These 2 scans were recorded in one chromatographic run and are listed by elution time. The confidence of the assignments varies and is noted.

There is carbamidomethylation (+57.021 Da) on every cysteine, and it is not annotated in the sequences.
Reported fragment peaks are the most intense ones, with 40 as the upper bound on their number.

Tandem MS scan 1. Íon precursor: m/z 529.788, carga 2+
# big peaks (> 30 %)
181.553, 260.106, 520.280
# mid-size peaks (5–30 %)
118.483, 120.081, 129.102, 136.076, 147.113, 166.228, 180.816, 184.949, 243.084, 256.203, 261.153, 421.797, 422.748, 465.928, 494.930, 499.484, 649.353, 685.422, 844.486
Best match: none found

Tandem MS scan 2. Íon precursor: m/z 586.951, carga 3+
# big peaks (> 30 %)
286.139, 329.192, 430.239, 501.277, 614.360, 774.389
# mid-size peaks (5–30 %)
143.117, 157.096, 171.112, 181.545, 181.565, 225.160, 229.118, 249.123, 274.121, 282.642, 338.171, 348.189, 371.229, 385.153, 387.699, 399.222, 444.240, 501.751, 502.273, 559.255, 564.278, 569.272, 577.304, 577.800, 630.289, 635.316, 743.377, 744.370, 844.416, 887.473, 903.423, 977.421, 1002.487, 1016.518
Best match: FTPRSPCGLYNQYR 25%
Ions assigned:
b2 249.123
b4 502.273
b8 903.423
b9 1016.518

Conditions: Sample source (organism): Mus musculus. Immortalized mouse bone-marrow-derived macrophages were stimulated with hexa-acylated Kdo2-lipid A or tetra-acylated lipid IVa extracellularly, by transfection, or by Pam3CSK4 priming followed by transfection (non-canonical inflammasome stimulation), and profiled by label-free proteomics. These runs are a pilot comparing acyloxyacyl hydrolase (AOAH) knockout and wild-type macrophages under double stimulation with Kdo2-lipid A. The enzyme used for digestion was trypsin. These are HCD spectra acquired on LTQ Orbitrap Elite.